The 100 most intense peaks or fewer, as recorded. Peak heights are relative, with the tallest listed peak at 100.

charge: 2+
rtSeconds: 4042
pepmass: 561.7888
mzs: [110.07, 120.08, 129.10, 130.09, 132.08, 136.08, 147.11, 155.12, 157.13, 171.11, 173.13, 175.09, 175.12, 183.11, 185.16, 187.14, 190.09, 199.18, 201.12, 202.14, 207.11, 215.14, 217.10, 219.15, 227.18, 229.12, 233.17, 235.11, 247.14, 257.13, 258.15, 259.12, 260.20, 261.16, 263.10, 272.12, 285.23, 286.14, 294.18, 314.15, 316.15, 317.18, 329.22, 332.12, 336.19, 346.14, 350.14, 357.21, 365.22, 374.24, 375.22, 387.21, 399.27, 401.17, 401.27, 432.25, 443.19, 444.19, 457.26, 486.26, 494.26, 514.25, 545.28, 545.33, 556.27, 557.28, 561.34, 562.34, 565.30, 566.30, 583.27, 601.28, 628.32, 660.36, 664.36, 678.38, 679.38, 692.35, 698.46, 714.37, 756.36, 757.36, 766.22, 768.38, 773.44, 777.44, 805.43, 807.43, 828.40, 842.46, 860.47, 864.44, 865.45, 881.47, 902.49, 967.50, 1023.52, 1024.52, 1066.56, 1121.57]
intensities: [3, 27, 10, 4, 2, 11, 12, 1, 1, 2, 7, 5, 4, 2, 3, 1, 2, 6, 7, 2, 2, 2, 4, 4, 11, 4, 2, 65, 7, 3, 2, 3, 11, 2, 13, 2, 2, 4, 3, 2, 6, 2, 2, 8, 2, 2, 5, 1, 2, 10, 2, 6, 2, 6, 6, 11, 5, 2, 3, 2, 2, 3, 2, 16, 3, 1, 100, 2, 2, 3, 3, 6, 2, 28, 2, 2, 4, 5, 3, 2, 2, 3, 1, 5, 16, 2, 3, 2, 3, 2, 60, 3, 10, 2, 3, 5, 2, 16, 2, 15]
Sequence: DFSLDIGDIK, 99%
Mods: none
Chemical formula: C50H79N11O18
Calculated monoisotopic mass: 1121.5605 Da
Precursor error: +2.3 ppm
Explained intensity: 48%
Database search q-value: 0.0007
Precursor neutral mass: 1121.563 Da
Matched peaks:
120.08,immonium F
129.10,y(1)-H2O+
130.09,y(1)-NH3+
147.11,y(1)+
171.11,int IG
173.13,int SL-CO
183.11,int SL-H2O
201.12,int SL
229.12,int LD
235.11,a(2)+
260.20,y(2)+
263.10,b(2)+
286.14,int DIG
316.15,int SLD
332.12,b(3)-H2O+
350.14,b(3)+
357.21,y(3)-H2O+
375.22,y(3)+
401.17,int DIGD
432.25,y(4)+
545.33,y(5)+
660.36,y(6)+
773.44,y(7)+
842.46,y(8)-H2O+
860.47,y(8)+

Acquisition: Enzyme used for proteolysis: trypsin. Acquisition instrument: Orbitrap Exploris 480.